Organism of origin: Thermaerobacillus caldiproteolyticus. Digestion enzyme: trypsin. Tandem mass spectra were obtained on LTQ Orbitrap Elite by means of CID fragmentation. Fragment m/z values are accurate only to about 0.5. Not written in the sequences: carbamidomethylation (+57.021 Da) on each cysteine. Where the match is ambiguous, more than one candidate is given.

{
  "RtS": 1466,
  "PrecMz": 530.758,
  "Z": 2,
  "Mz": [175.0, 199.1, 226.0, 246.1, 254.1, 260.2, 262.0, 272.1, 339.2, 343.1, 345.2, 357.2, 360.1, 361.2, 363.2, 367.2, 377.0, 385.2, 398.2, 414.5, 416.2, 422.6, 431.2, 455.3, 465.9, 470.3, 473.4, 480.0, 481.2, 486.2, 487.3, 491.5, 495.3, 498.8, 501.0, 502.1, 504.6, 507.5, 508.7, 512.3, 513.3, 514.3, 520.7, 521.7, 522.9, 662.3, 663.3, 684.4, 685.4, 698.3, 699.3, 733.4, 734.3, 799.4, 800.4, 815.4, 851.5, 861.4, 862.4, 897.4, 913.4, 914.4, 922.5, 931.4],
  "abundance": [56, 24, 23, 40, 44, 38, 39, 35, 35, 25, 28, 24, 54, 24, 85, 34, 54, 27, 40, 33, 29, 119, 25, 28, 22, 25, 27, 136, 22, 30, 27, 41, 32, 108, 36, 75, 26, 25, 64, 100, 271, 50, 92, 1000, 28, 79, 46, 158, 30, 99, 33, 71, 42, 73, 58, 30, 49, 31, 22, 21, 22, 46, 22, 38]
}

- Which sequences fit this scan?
  M[+15.9949]NDPNQVVK
Estimated probability: 99%
Runners-up: none in contention

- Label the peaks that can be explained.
  246.1  y2
262.0  b2
345.2  y3
360.1  b3-NH3
377.0  b3
473.4  y4
521.7  precursor-H2O²⁺
684.4  y6
685.4  y6+i
698.3  b6-H2O
799.4  y7
815.4  b7
897.4  b8-NH3
913.4  y8
914.4  b8